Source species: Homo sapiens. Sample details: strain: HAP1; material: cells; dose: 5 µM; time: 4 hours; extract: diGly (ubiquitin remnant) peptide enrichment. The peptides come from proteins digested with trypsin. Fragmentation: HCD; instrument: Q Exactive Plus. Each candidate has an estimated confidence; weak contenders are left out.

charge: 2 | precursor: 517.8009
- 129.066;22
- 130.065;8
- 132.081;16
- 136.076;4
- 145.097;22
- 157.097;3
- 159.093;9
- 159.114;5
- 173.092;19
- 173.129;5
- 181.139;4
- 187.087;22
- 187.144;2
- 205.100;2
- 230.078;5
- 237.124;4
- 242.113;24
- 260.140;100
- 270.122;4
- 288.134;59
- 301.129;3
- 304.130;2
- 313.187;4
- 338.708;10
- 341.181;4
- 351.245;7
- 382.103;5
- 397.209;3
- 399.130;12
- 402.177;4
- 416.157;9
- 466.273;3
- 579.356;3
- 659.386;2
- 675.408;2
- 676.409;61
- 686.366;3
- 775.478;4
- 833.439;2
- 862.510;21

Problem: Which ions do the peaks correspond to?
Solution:
mz,ion
181.139,y1
351.245,y3
466.273,y4
579.356,y5
676.409,y6
338.708,y6++
775.478,y7
862.510,y8
173.092,b2
659.386,y6-NH3
242.113,b3-H2O
341.181,b4-H2O
145.097,a2
397.209,int. PLDA

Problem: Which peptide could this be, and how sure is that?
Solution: TASVPLDAVR[+6.0201]
Assignment confidence: confident
Close rivals: none found

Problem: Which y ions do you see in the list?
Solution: y1, y3, y4, y5, y6, y7 and y8.

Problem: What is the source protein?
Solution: Large ribosomal subunit protein mL38 (MRPL38, Q96DV4), residues 127 to 136.